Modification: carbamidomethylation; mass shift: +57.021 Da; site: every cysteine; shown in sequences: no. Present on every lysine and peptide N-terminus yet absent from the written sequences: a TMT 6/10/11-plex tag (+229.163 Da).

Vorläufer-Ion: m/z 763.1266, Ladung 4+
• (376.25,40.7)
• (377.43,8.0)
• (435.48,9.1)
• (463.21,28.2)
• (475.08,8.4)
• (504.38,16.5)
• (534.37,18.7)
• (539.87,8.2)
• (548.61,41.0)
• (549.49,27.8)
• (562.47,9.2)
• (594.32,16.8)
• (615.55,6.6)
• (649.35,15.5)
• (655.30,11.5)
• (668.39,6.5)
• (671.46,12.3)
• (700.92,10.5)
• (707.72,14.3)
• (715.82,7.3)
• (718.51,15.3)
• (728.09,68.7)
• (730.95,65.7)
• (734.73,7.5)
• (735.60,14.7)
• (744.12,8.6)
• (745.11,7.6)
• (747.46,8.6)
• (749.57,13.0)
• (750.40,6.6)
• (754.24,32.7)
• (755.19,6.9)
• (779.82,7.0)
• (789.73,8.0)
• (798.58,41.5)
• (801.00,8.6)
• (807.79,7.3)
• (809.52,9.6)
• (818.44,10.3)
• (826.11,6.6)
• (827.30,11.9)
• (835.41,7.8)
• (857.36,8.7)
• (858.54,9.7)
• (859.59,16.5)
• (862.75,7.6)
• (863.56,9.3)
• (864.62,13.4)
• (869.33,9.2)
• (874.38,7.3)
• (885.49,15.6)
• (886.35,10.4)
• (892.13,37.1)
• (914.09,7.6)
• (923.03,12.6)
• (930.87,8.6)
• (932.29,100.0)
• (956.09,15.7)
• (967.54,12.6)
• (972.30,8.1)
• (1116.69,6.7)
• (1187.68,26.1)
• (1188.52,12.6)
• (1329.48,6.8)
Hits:
1. ALGALVDSCAPGLCPDWDSWDASK	99%
Mods: only the fixed ones
Chemical formula: C128[13C]8H207N31[15N]2O42S2
Calculated monoisotopic mass: 3048.4727 Da
Matched intensity: 49%
Bond coverage: 14 of 23
Source protein: Filamin-A (FLNA, P21333)
Protein's organism: Homo sapiens
Order not fixed by the main ion series: A1-L5, S8-C9, P11-G12, P15-D16, W17-S19
Ions assigned: [(376.25, "y1"), (377.43, "y1 isotope"), (463.21, "y2"), (534.37, "y3"), (649.35, "y4"), (655.30, "b5"), (671.46, "b12++"), (718.51, "y10++"), (728.09, "b13++"), (754.24, "b6"), (755.19, "b6 isotope"), (798.58, "y11++"), (807.79, "b14++"), (818.44, "y5-NH3"), (835.41, "y5"), (869.33, "b7"), (874.38, "y13-H2O++"), (914.09, "b16++"), (923.03, "y14-H2O++"), (932.29, "y14++"), (967.54, "y15++"), (1116.69, "b9"), (1187.68, "b10"), (1188.52, "b10 isotope")]

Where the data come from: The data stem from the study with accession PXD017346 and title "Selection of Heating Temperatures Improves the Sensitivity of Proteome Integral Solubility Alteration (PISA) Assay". Sample species: Homo sapiens. Sample conditions: material: cell line lysate. Peptides were produced with trypsin as the protease. MS instrument: Orbitrap Fusion | fragmentation: CID. MS2 resolution: low (0.5 m/z tolerance).